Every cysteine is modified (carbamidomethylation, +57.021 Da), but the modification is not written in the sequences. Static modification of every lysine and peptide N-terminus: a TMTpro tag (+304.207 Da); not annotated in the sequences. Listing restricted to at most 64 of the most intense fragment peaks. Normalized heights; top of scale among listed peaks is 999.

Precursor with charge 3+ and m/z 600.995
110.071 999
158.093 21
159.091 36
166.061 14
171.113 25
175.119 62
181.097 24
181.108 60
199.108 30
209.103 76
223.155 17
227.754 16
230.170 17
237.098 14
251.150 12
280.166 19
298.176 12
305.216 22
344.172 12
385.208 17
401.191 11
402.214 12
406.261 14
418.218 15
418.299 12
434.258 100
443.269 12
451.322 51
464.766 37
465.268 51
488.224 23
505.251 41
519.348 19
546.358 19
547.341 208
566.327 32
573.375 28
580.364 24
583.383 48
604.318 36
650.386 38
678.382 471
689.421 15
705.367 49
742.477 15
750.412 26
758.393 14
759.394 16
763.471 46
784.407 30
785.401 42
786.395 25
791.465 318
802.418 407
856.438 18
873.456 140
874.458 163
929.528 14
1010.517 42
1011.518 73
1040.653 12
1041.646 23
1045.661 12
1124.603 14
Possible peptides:
- ELMIHAPTVSGWR - secure, 99%
Mods: only the fixed ones; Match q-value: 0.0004; From protein: Centrosomal protein of 104 kDa (CEP104, O60308); Residues: 23-35; Organism: Homo sapiens; Order not shown by the fragments: G11-W12
Peak identities:
110.071 999 imm(H)
158.093 21 y1-NH3+
159.091 36 imm(W)
166.061 14 ?
171.113 25 PT-CO internal
175.119 62 y1+
181.097 24 PT-H2O internal
181.108 60 HA-CO internal
199.108 30 PT internal
209.103 76 HA internal
223.155 17 IH-CO internal
227.754 16 ?
230.170 17 ?
237.098 14 ?
251.150 12 IH internal
280.166 19 PTV-H2O internal
298.176 12 PTV internal
305.216 22 cleaved tag
344.172 12 y2-NH3+
385.208 17 PTVS internal
401.191 11 y3-NH3+
402.214 12 ?
406.261 14 a1+
418.218 15 y3+
418.299 12 ?
434.258 100 b1+
443.269 12 ?
451.322 51 ?
464.766 37 b5++
465.268 51 ?
488.224 23 y4-NH3+
505.251 41 y4+
519.348 19 a2+
546.358 19 ?
547.341 208 b2+
566.327 32 ?
573.375 28 ?
580.364 24 ?
583.383 48 ?
604.318 36 y5+
650.386 38 a3+
678.382 471 b3+
689.421 15 ?
705.367 49 y6+
742.477 15 ?
750.412 26 ?
758.393 14 ?
759.394 16 ?
763.471 46 a4+
784.407 30 y7-H2O+
785.401 42 y7-NH3+
786.395 25 ?
791.465 318 b4+
802.418 407 y7+
856.438 18 y8-NH3+
873.456 140 y8+
874.458 163 ?
929.528 14 ?
1010.517 42 y9+
1011.518 73 ?
1040.653 12 ?
1041.646 23 ?
1045.661 12 ?
1124.603 14 ?

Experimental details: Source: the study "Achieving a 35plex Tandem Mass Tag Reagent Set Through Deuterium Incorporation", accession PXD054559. Species of origin: Homo sapiens. Sample details: material: cells. Digestion enzyme: trypsin. Fragmentation mode: HCD.